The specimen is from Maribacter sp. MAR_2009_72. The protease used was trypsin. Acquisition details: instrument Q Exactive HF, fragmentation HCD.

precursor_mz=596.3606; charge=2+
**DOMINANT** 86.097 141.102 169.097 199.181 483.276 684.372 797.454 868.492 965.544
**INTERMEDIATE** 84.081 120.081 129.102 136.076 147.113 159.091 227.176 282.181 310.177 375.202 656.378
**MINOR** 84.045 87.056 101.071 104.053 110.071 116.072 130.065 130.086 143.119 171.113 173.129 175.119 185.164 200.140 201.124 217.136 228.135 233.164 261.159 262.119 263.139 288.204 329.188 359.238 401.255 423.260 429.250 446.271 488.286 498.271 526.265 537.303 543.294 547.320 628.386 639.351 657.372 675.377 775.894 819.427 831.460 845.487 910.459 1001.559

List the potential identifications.
LIPAIFNLYK
How sure: 0.99

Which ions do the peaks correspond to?
L/I immonium 86.097 | a2 199.181 | y8²⁺ 483.276 | int. PA 169.097 | y6 797.454 | y7 868.492 | y8 965.544 | y5 684.372 | int. PA-CO 141.102 | F immonium 120.081 | Y immonium 136.076 | y1-H2O 129.102 | y1 147.113 | b2 227.176 | int. PAIFNL 656.378 | y2 310.177 | K-NH3 immonium 84.081 | int. IFN 375.202 | int. IPA 282.181 | int. PAIFN 543.294 | y4 537.303 | y1-NH3 130.086 | int. FN 262.119 | y3 423.260 | int. NL 228.135 | N immonium 87.056 | int. PAIF 429.250 | int. NL-CO 200.140 | int. IFNL 488.286
Probable second peptide in the scan: FLDDKLVLGLQTSIAR/3 at m/z 597.01, with y1 175.119 | b2 261.159 | y3 359.238 | y4 446.271 | y5 547.320 | y6 675.377 | b7 831.460 | y8 845.487